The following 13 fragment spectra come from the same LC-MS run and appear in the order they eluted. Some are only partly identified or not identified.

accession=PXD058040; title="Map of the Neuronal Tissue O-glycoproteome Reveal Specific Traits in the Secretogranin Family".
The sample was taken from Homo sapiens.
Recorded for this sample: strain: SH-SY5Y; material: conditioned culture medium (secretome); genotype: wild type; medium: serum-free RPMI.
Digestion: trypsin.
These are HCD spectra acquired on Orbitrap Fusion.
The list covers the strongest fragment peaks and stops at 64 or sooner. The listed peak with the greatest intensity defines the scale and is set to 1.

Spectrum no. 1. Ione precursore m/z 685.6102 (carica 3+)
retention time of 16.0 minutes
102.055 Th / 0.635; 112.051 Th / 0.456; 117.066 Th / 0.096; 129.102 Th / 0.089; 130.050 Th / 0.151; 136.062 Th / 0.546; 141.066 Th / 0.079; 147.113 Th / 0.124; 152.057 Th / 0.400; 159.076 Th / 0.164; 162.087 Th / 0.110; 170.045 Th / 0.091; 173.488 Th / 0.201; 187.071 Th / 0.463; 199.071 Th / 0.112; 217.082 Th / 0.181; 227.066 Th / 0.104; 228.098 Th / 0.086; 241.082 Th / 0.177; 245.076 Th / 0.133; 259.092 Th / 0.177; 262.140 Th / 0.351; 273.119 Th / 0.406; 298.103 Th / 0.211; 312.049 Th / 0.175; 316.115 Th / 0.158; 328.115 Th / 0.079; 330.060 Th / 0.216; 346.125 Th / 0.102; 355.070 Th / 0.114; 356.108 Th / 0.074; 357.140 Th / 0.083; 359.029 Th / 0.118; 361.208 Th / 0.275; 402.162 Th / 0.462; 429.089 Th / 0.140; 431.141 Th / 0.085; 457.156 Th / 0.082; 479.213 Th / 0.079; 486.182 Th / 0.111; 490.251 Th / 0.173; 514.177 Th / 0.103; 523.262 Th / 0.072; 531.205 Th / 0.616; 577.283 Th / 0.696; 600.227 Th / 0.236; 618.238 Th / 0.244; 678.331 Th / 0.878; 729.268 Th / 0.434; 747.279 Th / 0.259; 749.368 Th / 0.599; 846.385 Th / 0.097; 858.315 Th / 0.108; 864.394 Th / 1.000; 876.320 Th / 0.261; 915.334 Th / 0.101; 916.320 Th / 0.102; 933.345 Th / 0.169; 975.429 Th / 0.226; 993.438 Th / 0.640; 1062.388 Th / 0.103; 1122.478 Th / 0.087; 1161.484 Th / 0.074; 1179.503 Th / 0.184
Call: (cam)-SQEESEEGEEDATSEVDK 70%
Matched peaks:
y1 147.11
y2 262.14
y3 361.21
y4 490.25
y5 577.28
y6 678.33
y7 749.37
y8 864.39
y9 993.44
y10 1122.48
y11 1179.50
b2 273.12
b3 402.16
b4 531.21
b5 618.24
b6 747.28
b7 876.32
b8 933.35
b9 1062.39
y1-H2O 129.10
y8-H2O 846.39
y9-H2O 975.43
y11-H2O 1161.48
b4-NH3 514.18
b5-H2O 600.23
b6-H2O 729.27
b7-H2O 858.32
b8-H2O 915.33
b8-NH3 916.32
a1 117.07
int(EG-CO) 159.08
int(EG) 187.07
int(ES-H2O) 199.07
int(ES) 217.08
int(ED-H2O) 227.07
int(EE-H2O) 241.08
int(ED) 245.08
int(EE) 259.09
int(EEG-H2O) 298.10
int(EEG) 316.12
int(EES-H2O) 328.12
int(EES) 346.13
int(GEED) 431.14
imm E 102.06

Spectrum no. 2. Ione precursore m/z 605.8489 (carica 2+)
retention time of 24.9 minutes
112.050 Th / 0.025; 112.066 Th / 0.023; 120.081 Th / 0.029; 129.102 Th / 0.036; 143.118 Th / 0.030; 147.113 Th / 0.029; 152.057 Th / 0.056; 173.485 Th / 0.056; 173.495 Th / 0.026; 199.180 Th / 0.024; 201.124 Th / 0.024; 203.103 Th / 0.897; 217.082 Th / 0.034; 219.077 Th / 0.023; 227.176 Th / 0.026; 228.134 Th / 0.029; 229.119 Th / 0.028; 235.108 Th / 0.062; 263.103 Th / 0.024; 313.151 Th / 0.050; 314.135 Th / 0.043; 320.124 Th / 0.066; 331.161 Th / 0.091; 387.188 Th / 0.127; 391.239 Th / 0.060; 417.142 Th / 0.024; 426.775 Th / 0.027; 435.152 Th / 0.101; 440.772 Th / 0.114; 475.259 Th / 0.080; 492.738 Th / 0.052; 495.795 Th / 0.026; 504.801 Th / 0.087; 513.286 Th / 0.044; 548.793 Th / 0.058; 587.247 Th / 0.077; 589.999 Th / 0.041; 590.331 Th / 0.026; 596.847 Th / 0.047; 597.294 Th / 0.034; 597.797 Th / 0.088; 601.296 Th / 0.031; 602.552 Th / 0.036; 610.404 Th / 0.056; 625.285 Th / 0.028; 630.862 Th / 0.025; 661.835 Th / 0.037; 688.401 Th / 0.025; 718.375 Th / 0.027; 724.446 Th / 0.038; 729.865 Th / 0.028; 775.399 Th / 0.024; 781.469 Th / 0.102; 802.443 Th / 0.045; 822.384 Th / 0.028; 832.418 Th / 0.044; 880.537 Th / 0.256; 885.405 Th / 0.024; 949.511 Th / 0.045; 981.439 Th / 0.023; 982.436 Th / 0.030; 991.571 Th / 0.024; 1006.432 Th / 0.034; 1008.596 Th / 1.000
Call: RQVLLNGVQPS 99%
Matched peaks:
y2 203.10
y3 331.16
y6 601.30
b5 610.40
b6 724.45
b7 781.47
b7++ 391.24
b8 880.54
b8++ 440.77
b9 1008.60
b9++ 504.80
y3-H2O 313.15
y3-NH3 314.14
b9-NH3 991.57
b9-H2O++ 495.80
prec-H2O++ 596.85
int(LL-CO) 199.18
int(LL) 227.18
int(QV) 228.13

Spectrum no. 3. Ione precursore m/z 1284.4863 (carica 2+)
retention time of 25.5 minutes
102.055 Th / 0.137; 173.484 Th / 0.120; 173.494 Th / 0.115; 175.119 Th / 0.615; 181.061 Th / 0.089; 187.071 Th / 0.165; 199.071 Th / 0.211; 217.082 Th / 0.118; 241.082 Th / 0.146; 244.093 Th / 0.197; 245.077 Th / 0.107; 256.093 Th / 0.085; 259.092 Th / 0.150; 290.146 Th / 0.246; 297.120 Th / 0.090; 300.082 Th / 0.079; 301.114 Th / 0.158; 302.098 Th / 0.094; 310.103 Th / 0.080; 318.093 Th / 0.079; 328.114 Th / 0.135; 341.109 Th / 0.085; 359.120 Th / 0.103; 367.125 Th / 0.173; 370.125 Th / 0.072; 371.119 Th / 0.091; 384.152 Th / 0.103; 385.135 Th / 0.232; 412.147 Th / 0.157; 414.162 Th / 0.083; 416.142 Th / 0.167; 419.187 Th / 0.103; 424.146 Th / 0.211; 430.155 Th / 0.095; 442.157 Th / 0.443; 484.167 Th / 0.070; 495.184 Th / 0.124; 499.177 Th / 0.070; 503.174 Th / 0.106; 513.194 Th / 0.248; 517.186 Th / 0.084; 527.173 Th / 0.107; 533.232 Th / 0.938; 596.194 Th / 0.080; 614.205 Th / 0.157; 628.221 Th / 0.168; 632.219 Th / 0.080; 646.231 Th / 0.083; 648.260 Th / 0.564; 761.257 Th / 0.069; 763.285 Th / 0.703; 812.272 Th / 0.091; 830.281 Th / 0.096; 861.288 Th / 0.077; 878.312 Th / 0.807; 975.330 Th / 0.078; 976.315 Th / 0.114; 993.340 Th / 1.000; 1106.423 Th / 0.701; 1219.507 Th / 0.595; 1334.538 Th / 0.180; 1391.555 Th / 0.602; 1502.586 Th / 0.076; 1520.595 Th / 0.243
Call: ESEGGADDSAEEGDLLDDDDNEDR 99%
Matched peaks:
y1 175.12
y2 290.15
y3 419.19
y4 533.23
y5 648.26
y6 763.29
y7 878.31
y8 993.34
y9 1106.42
y10 1219.51
y11 1334.54
y12 1391.56
y13 1520.60
b2 217.08
b7 646.23
b8 761.26
y7-NH3 861.29
y8-H2O 975.33
y8-NH3 976.32
y13-H2O 1502.59
b2-H2O 199.07
b3-H2O 328.11
b4-H2O 385.14
b5-H2O 442.16
b6-H2O 513.19
b7-H2O 628.22
b9-H2O 830.28
a1 102.06
int(EG) 187.07
int(EE-H2O) 241.08
int(NE) 244.09
int(ED) 245.08
int(EE) 259.09
int(DDS-H2O) 300.08
int(GGAD) 301.11
int(ADD) 302.10
int(DDS) 318.09
int(DNE-H2O) 341.11
int(DNE) 359.12

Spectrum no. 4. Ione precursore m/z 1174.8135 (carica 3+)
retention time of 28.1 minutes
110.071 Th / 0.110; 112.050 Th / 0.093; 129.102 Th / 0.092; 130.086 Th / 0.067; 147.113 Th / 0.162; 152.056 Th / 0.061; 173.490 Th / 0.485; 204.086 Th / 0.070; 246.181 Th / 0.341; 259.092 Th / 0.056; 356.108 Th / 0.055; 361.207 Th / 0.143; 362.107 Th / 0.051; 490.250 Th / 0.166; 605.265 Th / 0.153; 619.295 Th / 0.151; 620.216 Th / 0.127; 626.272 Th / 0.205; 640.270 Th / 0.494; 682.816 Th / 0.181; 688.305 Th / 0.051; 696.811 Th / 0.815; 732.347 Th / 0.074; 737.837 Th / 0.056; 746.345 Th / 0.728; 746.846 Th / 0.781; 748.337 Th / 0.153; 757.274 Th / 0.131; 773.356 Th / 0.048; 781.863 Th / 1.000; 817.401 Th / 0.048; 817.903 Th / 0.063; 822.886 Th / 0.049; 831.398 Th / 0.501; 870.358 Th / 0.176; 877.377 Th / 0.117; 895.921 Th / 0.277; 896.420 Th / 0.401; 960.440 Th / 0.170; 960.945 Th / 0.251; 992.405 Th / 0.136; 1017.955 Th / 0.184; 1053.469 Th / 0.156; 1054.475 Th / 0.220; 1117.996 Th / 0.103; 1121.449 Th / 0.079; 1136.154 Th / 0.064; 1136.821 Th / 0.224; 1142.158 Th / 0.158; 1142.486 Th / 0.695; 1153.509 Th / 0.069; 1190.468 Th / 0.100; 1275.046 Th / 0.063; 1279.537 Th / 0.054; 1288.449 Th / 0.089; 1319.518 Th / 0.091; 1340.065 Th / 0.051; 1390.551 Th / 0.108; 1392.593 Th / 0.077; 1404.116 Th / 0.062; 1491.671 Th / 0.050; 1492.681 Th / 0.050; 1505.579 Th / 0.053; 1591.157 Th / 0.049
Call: WAEYHADIYDKVSGDM(ox)QKQ(deam)GC(cam)DC(cam)EC(cam)LGGGR 15% / WAEYHADIYDKVSGDM(ox)Q(deam)KQGC(cam)DC(cam)EC(cam)LGGGR 10% / WAEYHADIYDKVSGDM(ox)QKQGC(cam)DC(cam)EC(cam)LGGGR isolated at M+1 10%
The 1 Da shift has two readings: isotope or deamidation.
Matched peaks under the best match:
y6 619.30
y7 748.34
b11++ 696.81
b12 1491.67
b12++ 746.35
y20-NH3++ 1121.45
b11-NH3++ 688.31
b12-NH3++ 737.84
imm H 110.07
b12++ 13C 746.85
b12 13C 1492.68

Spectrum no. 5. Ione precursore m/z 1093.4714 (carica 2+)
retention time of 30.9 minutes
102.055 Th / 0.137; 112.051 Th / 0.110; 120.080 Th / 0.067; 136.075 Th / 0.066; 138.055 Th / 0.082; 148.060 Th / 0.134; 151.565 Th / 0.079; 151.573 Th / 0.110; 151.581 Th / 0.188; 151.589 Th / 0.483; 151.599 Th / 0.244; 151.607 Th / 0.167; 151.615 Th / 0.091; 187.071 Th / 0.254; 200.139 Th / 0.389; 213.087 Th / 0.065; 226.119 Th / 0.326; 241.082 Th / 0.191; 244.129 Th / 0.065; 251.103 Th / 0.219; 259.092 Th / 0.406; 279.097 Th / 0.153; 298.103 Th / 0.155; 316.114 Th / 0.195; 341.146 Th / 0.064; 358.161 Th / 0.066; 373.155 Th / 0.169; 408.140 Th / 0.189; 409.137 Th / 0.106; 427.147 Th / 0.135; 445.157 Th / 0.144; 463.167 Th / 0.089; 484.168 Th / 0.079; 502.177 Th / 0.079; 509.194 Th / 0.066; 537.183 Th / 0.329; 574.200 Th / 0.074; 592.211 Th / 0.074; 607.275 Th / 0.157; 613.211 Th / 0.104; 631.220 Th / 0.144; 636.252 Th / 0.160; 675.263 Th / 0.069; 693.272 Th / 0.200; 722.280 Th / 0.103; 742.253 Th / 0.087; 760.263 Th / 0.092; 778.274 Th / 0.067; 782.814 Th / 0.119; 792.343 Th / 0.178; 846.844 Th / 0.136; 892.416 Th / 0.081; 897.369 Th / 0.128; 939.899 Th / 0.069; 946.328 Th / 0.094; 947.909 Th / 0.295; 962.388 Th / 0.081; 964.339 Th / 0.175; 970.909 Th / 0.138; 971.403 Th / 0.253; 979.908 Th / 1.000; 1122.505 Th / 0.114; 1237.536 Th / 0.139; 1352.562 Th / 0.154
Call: NIPQM(ox)SFDDTEREPDQTF 90%
Matched peaks:
y5 607.28
y7 892.42
y9 1122.51
y10 1237.54
y11 1352.56
y16++ 979.91
y16-CH4SO++ 947.91
y16-H2O++ 970.91
y16-NH3++ 971.40
a2 200.14
int(PDQ) 341.15
int(PQM(ox)) 373.16
int(PQM(ox)SFD) 722.28
imm E 102.06
imm F 120.08

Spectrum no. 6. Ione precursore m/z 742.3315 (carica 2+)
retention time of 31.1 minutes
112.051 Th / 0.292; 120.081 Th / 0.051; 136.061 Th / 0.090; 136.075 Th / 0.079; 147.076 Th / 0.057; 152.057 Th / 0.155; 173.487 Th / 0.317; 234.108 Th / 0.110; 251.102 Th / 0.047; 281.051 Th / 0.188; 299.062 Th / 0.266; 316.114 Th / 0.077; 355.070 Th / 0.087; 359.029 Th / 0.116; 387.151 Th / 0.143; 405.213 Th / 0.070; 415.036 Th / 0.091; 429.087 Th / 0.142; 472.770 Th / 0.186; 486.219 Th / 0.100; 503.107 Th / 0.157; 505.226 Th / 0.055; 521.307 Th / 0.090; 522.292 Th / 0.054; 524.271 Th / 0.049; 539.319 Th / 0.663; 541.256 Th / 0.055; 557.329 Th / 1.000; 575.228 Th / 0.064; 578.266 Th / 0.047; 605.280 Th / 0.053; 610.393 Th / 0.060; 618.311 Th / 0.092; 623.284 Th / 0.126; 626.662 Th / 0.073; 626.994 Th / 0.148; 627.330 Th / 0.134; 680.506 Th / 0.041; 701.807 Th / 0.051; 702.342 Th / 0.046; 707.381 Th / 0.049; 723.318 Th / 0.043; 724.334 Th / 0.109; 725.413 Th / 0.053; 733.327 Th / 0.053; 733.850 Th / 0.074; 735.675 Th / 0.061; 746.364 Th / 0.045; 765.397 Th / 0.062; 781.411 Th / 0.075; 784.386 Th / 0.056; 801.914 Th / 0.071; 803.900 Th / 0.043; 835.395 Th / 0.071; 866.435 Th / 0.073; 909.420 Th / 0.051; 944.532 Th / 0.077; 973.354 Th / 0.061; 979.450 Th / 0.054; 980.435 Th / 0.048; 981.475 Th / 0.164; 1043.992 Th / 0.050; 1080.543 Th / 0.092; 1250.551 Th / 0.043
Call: SGDSEVYQLGDVSQ 85%
Matched peaks:
y1 147.08
y2 234.11
y5 505.23
y6 618.31
y7 746.36
y8 909.42
b6 575.23
b9 979.45
b12 1250.55
prec-H2O++ 733.33
imm Y 136.08

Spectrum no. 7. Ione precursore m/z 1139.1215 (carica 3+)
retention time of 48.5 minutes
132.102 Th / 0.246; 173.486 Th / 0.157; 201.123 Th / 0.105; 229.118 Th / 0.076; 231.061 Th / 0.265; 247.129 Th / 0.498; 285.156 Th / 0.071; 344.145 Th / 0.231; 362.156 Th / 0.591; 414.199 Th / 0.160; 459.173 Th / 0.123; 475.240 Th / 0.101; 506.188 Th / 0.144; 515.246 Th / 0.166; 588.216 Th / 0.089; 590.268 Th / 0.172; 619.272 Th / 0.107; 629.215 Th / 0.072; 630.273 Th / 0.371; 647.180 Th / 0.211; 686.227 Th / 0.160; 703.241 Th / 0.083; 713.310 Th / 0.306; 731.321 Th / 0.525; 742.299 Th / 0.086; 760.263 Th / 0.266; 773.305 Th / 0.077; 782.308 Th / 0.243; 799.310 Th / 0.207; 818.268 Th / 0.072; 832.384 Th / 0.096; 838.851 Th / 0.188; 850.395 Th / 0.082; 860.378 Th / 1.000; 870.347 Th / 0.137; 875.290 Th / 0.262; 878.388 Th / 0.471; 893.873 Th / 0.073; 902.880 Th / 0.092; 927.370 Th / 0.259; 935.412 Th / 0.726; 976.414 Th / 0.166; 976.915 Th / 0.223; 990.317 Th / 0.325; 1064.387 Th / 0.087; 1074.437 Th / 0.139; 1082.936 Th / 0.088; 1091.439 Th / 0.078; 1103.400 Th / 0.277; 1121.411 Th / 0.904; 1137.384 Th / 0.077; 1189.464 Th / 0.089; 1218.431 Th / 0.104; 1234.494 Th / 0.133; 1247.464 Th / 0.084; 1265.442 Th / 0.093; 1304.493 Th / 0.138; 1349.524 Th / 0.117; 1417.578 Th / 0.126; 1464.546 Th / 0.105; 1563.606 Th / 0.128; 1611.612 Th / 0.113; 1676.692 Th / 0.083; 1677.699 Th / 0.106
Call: (cam)-INETDTFGPGDDDEIQFDDIGDDDEDIDDI 70%
Matched peaks:
y1 132.10
y2 247.13
y3 362.16
y4 475.24
y5 590.27
y9 1064.39
y10 1121.41
y11 1234.49
y12 1349.52
y13 1464.55
y14 1611.61
b2 285.16
b3 414.20
b4 515.25
b5 630.27
b6 731.32
b7 878.39
b8 935.41
b14 1563.61
b15 1676.69
y2-H2O 229.12
y3-H2O 344.15
y10-H2O 1103.40
b6-H2O 713.31
b7-H2O 860.38
a7 850.40
int(DD) 231.06
int(DIDD) 459.17
int(QFDD) 506.19
b15 13C 1677.70

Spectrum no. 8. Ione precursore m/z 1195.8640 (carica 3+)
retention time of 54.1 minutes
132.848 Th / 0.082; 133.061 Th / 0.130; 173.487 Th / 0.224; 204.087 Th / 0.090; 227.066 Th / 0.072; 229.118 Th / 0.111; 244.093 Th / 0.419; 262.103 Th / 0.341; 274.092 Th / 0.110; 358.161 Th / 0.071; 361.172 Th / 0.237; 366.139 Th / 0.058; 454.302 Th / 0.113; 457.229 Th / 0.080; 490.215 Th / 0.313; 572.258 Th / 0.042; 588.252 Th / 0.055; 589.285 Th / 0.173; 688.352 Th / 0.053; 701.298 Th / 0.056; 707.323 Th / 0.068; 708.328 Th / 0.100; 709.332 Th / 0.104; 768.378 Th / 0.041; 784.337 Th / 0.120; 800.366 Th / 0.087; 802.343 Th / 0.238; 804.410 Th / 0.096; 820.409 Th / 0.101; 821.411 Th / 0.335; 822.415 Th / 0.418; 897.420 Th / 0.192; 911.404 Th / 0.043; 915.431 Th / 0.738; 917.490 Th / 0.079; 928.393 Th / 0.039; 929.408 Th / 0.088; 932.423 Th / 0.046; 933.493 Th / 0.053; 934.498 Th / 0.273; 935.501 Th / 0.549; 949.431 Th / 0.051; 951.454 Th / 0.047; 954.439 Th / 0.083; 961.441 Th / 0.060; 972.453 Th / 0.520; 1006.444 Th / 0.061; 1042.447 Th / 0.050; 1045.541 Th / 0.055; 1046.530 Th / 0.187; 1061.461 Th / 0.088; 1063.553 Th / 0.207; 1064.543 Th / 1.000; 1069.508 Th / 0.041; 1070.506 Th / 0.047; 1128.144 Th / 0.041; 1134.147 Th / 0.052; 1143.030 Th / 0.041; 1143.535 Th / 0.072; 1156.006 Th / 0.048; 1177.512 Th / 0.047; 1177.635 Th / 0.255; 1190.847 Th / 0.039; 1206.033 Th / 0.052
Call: EESLEDVLGPPPDNDDVVNDFDIEDEVVEVEN 90%
Matched peaks:
y1 133.06
y2 262.10
y3 361.17
y4 490.22
y5 589.29
y6 688.35
y8 932.42
y9 1061.46
b5 588.25
b7 802.34
b8 915.43
b9 972.45
b10 1069.51
y2-H2O 244.09
y5-NH3 572.26
y7-NH3 800.37
b7-H2O 784.34
b8-H2O 897.42
b9-H2O 954.44
int(DI) 229.12
int(LED) 358.16
int(LEDV) 457.23
b10 13C 1070.51

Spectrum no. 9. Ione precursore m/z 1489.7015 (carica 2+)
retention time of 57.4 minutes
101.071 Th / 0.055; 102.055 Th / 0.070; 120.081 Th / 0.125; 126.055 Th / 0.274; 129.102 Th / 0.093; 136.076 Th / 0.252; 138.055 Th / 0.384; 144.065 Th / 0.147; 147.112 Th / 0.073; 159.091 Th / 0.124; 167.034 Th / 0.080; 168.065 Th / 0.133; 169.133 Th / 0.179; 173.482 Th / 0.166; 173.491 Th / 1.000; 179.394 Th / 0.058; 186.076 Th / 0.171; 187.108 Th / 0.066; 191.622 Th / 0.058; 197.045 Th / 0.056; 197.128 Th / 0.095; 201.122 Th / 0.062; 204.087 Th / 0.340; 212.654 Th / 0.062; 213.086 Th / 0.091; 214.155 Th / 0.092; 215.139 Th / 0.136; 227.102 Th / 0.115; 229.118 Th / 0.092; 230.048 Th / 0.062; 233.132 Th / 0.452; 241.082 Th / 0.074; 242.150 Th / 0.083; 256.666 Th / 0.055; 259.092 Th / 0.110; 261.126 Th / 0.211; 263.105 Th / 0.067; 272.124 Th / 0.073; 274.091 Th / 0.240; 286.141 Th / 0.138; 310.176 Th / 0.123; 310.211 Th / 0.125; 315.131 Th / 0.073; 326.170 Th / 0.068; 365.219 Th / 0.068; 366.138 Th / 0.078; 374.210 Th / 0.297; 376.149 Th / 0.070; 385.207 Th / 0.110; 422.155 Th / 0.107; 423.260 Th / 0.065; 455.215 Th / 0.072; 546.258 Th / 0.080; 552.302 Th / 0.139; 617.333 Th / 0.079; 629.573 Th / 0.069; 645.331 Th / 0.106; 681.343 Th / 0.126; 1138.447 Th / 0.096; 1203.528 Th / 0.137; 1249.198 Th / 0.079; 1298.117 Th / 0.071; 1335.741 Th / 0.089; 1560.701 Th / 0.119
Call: M(ox)ILGDVEETVTTIEIDEETYEEIYK 90%
Matched peaks:
y1 147.11
y2 310.18
y3 423.26
y4 552.30
y5 681.34
y9 1203.53
y12 1560.70
b2 261.13
b3 374.21
b5 546.26
b6 645.33
y1-H2O 129.10
b2-CH4SO 197.13
b3-CH4SO 310.21
a2 233.13
a6 617.33
int(GDV) 272.12
int(LGD) 286.14
int(LGDV) 385.21
int(YEE) 422.16
imm E 102.06
imm Y 136.08

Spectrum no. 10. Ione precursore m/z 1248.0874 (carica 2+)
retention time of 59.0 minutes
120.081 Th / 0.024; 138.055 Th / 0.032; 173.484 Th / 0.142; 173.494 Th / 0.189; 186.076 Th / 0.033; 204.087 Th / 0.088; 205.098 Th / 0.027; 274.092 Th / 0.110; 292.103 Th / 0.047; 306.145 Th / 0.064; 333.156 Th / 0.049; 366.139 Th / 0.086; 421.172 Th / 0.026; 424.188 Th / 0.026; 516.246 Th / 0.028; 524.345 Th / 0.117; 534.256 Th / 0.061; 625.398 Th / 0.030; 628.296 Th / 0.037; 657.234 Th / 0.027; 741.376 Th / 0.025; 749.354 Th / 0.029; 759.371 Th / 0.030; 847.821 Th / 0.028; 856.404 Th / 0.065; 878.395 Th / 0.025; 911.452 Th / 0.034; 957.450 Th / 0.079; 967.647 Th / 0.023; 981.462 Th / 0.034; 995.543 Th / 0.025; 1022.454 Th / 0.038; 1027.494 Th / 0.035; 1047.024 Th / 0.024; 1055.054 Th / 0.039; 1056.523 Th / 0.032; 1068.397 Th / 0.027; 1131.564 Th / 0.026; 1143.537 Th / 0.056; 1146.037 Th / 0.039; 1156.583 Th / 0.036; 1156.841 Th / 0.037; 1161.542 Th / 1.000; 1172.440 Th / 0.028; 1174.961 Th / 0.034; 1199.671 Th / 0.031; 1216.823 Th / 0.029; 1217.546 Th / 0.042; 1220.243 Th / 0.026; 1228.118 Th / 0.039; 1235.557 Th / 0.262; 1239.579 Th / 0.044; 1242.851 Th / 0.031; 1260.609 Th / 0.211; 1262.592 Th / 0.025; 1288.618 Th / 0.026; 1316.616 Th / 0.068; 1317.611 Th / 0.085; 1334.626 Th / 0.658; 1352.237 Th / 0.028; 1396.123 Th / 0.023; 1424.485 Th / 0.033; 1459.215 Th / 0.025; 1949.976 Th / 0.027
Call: EFFPLDESGNVVPSDTNILDTW 90%
Matched peaks:
y1 205.10
y2 306.15
y3 421.17
y4 534.26
y10 1161.54
y11 1260.61
b3 424.19
b6 749.35
b7 878.40
b9 1022.45
b11 1235.56
b12 1334.63
y4-H2O 516.25
y10-H2O 1143.54
b11-H2O 1217.55
b12-H2O 1316.62
b12-NH3 1317.61
prec-NH3++ 1239.58
int(PSDTNI) 628.30
imm F 120.08

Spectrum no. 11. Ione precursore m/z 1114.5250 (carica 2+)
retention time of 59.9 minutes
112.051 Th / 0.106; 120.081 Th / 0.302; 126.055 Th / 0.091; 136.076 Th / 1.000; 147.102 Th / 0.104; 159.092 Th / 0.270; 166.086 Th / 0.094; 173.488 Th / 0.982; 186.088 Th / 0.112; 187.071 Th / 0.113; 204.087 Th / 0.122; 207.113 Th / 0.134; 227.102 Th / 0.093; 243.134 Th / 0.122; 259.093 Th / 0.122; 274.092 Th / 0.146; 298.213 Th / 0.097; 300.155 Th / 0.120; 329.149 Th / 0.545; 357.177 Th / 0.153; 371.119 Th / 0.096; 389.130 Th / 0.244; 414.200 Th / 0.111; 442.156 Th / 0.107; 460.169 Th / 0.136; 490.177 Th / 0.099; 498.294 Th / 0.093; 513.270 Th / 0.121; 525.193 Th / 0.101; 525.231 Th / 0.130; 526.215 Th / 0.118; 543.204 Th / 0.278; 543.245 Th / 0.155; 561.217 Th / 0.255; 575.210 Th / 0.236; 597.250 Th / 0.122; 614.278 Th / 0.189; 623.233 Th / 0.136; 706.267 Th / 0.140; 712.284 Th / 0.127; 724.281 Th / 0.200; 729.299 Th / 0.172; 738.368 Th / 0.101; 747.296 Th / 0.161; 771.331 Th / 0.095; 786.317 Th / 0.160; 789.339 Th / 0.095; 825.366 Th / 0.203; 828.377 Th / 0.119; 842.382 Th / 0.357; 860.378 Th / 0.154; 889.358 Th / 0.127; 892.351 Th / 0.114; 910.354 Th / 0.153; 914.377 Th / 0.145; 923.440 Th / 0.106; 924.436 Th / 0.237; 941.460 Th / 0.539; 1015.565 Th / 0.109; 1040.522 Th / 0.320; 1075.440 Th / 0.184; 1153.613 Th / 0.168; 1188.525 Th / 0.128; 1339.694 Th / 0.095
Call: GELENADLVVLWTDGDTAYF 99%
Matched peaks:
y1 166.09
y2 329.15
y8 889.36
y9 1075.44
y10 1188.53
b2 187.07
b3 300.16
b5 543.25
b6 614.28
b7 729.30
b8 842.38
b9 941.46
b10 1040.52
b11 1153.61
b12 1339.69
b5-H2O 525.23
b5-NH3 526.22
b6-NH3 597.25
b7-NH3 712.28
b8-NH3 825.37
b9-H2O 923.44
b9-NH3 924.44
int(NA) 186.09
int(EL) 243.13
int(LEN) 357.18
int(TDGD) 389.13
int(NADL) 414.20
imm F 120.08
imm Y 136.08
imm W 159.09

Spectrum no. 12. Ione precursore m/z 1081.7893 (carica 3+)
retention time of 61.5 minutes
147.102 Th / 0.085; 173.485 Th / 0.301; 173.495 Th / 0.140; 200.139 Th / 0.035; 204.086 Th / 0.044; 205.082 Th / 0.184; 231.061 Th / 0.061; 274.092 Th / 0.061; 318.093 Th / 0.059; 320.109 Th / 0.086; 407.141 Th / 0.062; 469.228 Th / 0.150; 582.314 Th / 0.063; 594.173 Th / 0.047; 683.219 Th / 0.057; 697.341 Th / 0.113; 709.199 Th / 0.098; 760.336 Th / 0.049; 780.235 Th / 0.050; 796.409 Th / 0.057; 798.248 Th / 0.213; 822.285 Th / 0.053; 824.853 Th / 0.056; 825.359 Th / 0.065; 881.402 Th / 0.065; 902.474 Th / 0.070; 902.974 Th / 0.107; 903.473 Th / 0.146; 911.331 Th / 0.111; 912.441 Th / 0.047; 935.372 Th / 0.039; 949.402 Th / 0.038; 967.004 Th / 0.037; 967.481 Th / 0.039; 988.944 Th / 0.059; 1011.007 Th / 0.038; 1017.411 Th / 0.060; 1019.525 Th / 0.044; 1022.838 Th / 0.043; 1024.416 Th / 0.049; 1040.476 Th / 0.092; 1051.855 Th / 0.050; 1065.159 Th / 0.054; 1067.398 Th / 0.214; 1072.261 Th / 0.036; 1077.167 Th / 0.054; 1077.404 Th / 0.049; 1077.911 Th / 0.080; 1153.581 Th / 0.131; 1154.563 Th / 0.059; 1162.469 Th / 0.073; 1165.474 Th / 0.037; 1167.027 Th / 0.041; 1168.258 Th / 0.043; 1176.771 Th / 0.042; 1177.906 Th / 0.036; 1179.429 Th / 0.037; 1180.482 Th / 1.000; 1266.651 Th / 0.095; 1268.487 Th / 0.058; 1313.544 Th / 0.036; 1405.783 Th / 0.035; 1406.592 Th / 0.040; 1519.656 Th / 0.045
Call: LYDC(cam)QEEEIPELEIDVDELLDM(ox)ESDDA 90%
Matched peaks:
y2 205.08
y3 320.11
y4 407.14
y6 683.22
y7 798.25
y8 911.33
y9 1024.42
y11 1268.49
b8 1067.40
b9 1180.48
b11 1406.59
b12 1519.66
y7-H2O 780.24
b9-H2O 1162.47
int(SDD) 318.09
int(EEIP) 469.23
int(PELEI) 582.31
int(PELEID) 697.34

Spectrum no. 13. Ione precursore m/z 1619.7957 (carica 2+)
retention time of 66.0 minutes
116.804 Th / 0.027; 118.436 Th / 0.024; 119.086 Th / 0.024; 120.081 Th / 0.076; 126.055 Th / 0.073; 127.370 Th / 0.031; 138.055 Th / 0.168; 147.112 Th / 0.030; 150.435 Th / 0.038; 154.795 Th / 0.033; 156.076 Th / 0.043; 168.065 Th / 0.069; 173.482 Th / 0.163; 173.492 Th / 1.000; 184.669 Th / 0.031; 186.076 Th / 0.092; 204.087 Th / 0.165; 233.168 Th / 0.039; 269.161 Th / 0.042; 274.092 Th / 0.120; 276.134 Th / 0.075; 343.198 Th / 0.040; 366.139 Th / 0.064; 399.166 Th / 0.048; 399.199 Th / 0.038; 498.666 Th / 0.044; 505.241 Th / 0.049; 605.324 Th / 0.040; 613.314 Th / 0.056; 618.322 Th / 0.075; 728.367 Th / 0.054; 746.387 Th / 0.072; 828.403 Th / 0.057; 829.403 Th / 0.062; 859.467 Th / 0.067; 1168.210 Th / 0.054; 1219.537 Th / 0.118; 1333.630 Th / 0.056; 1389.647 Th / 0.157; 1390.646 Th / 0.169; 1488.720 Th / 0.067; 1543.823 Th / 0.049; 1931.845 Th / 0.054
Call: FQSAAIGALQEASEAYLVGLFEDTNLC(cam)AIH 90%
Matched peaks:
y1 156.08
y2 269.16
y5 613.31
y7 828.40
y10 1219.54
y12 1389.65
y13 1488.72
b2 276.13
b5 505.24
b6 618.32
b8 746.39
b9 859.47
b8-H2O 728.37
int(SAAI) 343.20
imm F 120.08
y12 13C 1390.65